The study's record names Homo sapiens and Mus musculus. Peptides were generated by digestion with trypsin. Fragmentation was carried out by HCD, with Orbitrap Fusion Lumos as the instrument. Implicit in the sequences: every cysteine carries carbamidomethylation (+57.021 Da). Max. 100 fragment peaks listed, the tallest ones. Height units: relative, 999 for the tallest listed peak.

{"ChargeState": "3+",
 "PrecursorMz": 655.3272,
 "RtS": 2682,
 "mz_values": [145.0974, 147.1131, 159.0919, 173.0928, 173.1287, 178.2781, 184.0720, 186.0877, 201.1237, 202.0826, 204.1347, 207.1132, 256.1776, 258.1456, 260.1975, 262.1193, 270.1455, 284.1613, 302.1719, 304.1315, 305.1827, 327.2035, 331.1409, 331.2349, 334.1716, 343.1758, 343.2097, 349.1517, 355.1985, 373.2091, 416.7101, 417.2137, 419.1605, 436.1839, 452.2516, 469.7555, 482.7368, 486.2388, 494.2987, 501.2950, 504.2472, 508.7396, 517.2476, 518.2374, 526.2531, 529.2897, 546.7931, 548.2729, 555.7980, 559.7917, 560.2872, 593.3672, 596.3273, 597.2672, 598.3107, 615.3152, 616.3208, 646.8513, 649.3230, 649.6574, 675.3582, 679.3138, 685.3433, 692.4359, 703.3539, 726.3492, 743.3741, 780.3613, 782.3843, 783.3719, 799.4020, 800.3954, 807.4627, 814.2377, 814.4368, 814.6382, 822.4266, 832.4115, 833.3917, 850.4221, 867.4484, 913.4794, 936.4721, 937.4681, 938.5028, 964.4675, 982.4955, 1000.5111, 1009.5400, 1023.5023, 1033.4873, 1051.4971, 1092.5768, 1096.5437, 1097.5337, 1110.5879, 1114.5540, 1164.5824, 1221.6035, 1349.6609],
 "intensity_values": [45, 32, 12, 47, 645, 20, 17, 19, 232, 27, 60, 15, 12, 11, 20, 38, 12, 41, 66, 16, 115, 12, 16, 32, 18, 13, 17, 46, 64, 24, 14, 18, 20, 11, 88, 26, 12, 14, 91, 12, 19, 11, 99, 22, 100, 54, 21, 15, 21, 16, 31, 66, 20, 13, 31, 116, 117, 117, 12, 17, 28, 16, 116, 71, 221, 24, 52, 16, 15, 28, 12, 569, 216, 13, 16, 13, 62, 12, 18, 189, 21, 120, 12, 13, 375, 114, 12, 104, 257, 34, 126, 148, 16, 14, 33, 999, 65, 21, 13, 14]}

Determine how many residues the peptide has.
It contains 17 residues.

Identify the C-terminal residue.
Lysine, written K.

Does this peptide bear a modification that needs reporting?
None.

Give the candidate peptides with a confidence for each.
  RVSWSSFNSLGQYFTGK: 99%

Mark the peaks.
147.1131  y1
159.0919  imm W
184.0720  internal NS-H2O
186.0877  internal GQ
202.0826  internal NS
204.1347  y2
256.1776  b2
258.1456  internal SLG
262.1193  internal FN
305.1827  y3
331.1409  internal SFN-H2O
343.1758  b6-H2O++
343.2097  b3
349.1517  internal SFN
416.7101  b7-H2O++
436.1839  internal SSFN
452.2516  y4
482.7368  b8++
501.2950  a4
517.2476  b9-H2O++
526.2531  b9++
529.2897  b4
598.3107  b5-H2O
615.3152  y5
616.3208  b5
649.3230  precursor-H2O+++
649.6574  precursor-NH3+++
675.3582  a6
685.3433  b6-H2O
703.3539  b6
726.3492  y6-NH3
743.3741  y6
782.3843  y7-H2O
783.3719  y7-NH3
800.3954  y7
822.4266  a7
832.4115  b7-H2O
833.3917  b7-NH3
850.4221  b7
913.4794  y8
936.4721  a8
937.4681  a8 13C
964.4675  b8
982.4955  y9-H2O
1000.5111  y9
1023.5023  a9
1033.4873  b9-H2O
1051.4971  b9
1096.5437  y10-H2O
1097.5337  y10-NH3
1114.5540  y10
1164.5824  b10
1221.6035  b11
1349.6609  b12
Likely co-fragmented peptide: TVTAMDVVYALK [z=2] - b2 201.1237, y2 260.1975, b3 302.1719, y3 331.2349, b4 373.2091, y4 494.2987, b5 504.2472, y5 593.3672, y6 692.4359, y7 807.4627, y8 938.5028, y9 1009.5400, y10 1110.5879